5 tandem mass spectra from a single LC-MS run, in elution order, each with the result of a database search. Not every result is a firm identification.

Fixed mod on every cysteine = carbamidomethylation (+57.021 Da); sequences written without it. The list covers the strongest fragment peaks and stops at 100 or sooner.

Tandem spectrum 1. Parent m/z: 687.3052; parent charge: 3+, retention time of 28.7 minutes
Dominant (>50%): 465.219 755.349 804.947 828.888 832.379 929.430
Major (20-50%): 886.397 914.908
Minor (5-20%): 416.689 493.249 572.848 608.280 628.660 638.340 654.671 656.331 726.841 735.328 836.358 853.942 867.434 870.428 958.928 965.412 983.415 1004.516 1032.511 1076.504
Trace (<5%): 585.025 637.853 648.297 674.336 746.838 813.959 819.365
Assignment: ERTSS[Phospho]LTQFPPSQSEER as its M+1 isotope
Confidence: 35%
Competing matches: ERTS[Phospho]SLTQFPPSQSEER as its M+1 isotope (35%); ERT[Phospho]SSLTQFPPSQSEER as its M+1 isotope (15%); ERTSSLT[Phospho]QFPPSQSEER as its M+1 isotope (5%)
Fragment ions for the first candidate:
m/z 648.297: y5
m/z 735.328: y6
m/z 832.379: y7
m/z 416.689: y7^2
m/z 929.430: y8
m/z 465.219: y8^2
m/z 1076.504: y9
m/z 983.415: b8
m/z 656.331: b6-H3PO4
m/z 965.412: b8-H2O
m/z 1032.511: b9-H3PO4

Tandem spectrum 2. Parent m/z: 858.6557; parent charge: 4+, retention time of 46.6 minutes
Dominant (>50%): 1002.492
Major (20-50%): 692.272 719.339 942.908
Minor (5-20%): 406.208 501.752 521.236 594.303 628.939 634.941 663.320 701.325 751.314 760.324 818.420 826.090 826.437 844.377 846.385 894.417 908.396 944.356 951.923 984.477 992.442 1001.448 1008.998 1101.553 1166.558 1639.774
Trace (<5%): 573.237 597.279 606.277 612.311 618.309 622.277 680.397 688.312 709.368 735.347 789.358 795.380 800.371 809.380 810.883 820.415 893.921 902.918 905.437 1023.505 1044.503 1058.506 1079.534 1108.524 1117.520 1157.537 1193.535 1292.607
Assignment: RVSGPDPKPGS[Phospho]NCSPAQSVLSEVPSVPTN[Deamidated]GMAK
Confidence: 90%
Fragment ions:
m/z 406.208: y4
m/z 521.236: y5
m/z 622.277: y6
m/z 719.339: y7
m/z 818.420: y8
m/z 905.437: y9
m/z 1002.492: y10
m/z 501.752: y10^2
m/z 1101.553: y11
m/z 612.311: b6
m/z 709.368: b7
m/z 760.324: b14^2
m/z 844.377: b16^2
m/z 908.396: b17^2
m/z 951.923: b18^2
m/z 634.941: b18^3
m/z 1001.448: b19^2
m/z 701.325: y7-H2O
m/z 984.477: y10-H2O
m/z 594.303: b6-H2O
m/z 820.415: b8-NH3
m/z 751.314: b14-H2O^2
m/z 795.380: b16-H3PO4^2
m/z 902.918: b18-H3PO4^2
m/z 942.908: b18-H2O^2
m/z 992.442: b19-H2O^2
m/z 1008.998: b20-H3PO4^2
m/z 1166.558: b23-H3PO4^2
m/z 573.237: PTN[Deamidated]GMA internal

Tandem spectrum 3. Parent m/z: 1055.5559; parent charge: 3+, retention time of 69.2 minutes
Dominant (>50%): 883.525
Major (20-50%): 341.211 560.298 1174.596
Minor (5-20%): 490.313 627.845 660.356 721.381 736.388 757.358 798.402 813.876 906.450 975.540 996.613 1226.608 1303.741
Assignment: YPDLSLVKEEPPEPVPS[Phospho]PIIPILPSTAGK as its M+1 isotope
Confidence: 60%
Fragment ions:
m/z 560.298: y6
m/z 883.525: y9
m/z 996.613: y10
m/z 1174.596: b10

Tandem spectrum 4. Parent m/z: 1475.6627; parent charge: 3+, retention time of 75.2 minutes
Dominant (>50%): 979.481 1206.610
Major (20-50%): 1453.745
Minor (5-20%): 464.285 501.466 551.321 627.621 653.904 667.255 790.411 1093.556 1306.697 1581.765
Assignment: TASIKPEVALLDTQDMENMS[Phospho]DDDGWEFVNLGDQQSFGIK as its M+1 isotope
Confidence: 20%
Competing matches: TAS[Phospho]IKPEVALLDTQDMENMSDDDGWEFVNLGDQQSFGIK as its M+1 isotope (15%); T[Phospho]ASIKPEVALLDTQDMENMSDDDGWEFVNLGDQQSFGIK as its M+1 isotope (15%); TASIKPEVALLDT[Phospho]QDMENMSDDDGWEFVNLGDQQSFGIK as its M+1 isotope (10%)
Fragment ions for the first candidate:
m/z 464.285: y4
m/z 551.321: y5
m/z 979.481: y9
m/z 1206.610: y11
m/z 1581.765: y14
m/z 790.411: y7-NH3

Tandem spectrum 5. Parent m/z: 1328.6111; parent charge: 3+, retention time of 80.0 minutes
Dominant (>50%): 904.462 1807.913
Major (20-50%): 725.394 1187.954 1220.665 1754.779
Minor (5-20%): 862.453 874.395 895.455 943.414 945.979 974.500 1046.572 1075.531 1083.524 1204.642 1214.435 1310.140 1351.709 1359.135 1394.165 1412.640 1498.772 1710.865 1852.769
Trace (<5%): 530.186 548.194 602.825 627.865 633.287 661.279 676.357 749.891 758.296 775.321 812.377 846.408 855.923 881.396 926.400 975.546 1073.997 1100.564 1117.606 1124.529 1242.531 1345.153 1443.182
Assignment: LLPNGDYLNVS[Phospho]PSDAVTTGT[Phospho]PPDFFSAALHPGGEPLR as its M+1 isotope
Confidence: 70%
Competing matches: LLPNGDY[Phospho]LNVSPSDAVTTGT[Phospho]PPDFFSAALHPGGEPLR as its M+1 isotope (10%)
Fragment ions for the first candidate:
m/z 725.394: y7
m/z 862.453: y8
m/z 975.546: y9
m/z 1046.572: y10
m/z 1117.606: y11
m/z 1204.642: y12
m/z 602.825: y12^2
m/z 1351.709: y13
m/z 676.357: y13^2
m/z 1498.772: y14
m/z 749.891: y14^2
m/z 1710.865: y16
m/z 855.923: y16^2
m/z 1807.913: y17
m/z 904.462: y17^2
m/z 1073.997: y20^2
m/z 1124.529: y21^2
m/z 1359.135: y26^2
m/z 895.455: y17-H2O^2
m/z 945.979: y18-H3PO4^2
m/z 974.500: y19-H3PO4^2
m/z 1075.531: y21-H3PO4^2
m/z 1310.140: y26-H3PO4^2
m/z 1443.182: y28-H3PO4^2

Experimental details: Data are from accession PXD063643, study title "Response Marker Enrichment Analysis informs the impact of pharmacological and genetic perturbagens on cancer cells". The sample was sourced from Homo sapiens. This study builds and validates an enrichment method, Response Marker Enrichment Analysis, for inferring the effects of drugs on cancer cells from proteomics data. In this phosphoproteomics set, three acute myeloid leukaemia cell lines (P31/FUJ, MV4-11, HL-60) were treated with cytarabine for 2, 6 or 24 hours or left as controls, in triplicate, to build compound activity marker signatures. The sample: strain: P31/FUJ; material: acute myeloid leukaemia cell line cells; health: acute myeloid leukaemia; treatment: cytarabine; dose: 2 µM; time: 6 h; extract: phosphopeptide enrichment (TiO2). The proteins had been digested by trypsin. These spectra were measured on Q Exactive.